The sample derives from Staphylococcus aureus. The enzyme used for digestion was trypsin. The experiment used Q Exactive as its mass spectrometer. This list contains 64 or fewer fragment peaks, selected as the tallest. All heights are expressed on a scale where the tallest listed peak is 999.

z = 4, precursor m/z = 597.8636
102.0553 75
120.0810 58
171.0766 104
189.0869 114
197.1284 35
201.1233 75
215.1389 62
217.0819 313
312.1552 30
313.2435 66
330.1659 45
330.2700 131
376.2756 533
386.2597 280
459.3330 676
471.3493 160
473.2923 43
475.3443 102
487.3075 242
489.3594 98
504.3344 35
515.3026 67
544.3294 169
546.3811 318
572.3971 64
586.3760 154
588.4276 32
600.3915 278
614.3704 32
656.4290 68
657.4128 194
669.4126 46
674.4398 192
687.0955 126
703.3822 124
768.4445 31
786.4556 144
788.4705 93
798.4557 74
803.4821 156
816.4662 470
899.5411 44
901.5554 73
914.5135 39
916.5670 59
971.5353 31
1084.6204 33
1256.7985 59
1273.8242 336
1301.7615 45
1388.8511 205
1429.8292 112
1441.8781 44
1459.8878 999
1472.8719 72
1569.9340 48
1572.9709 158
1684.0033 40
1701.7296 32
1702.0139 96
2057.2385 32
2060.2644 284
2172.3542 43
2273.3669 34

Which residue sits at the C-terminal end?
Lysine (K).

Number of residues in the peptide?
15 residues in total.

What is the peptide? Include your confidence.
TDIK(tmt)EIADK(tmt)IEQGIK(tmt), confident

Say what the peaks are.
102.0553 is imm E, 189.0869 is a2, 217.0819 is b2, 312.1552 is b3-H2O, 330.1659 is b3, 376.2756 is y1, 471.3493 is y2-H2O, 473.2923 is DK(tmt) internal, 487.3075 is K(tmt)E internal, 489.3594 is y2, 544.3294 is ADK(tmt) internal, 546.3811 is y3, 586.3760 is DIK(tmt) internal, 600.3915 is IK(tmt)E internal, 656.4290 is y4-H2O, 657.4128 is y4-NH3, 669.4126 is b4-H2O, 674.4398 is y4, 687.0955 is y12³⁺, 786.4556 is y5-NH3, 788.4705 is a5, 798.4557 is b5-H2O, 803.4821 is y5, 816.4662 is b5, 899.5411 is y6-NH3, 916.5670 is y6, 1256.7985 is y7-NH3, 1273.8242 is y7, 1388.8511 is y8, 1441.8781 is y9-H2O, 1459.8878 is y9, 1472.8719 is b9, 1572.9709 is y10, 1684.0033 is y11-H2O, 1702.0139 is y11, 2172.3542 is y13

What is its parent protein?
ATP-dependent 6-phosphofructokinase (pfkA, P65694), residues 198 to 212.

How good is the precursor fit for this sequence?
Against the calculated m/z of 597.8634, the error is +0.4 ppm.

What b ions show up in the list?
b2, b3, b5 and b9.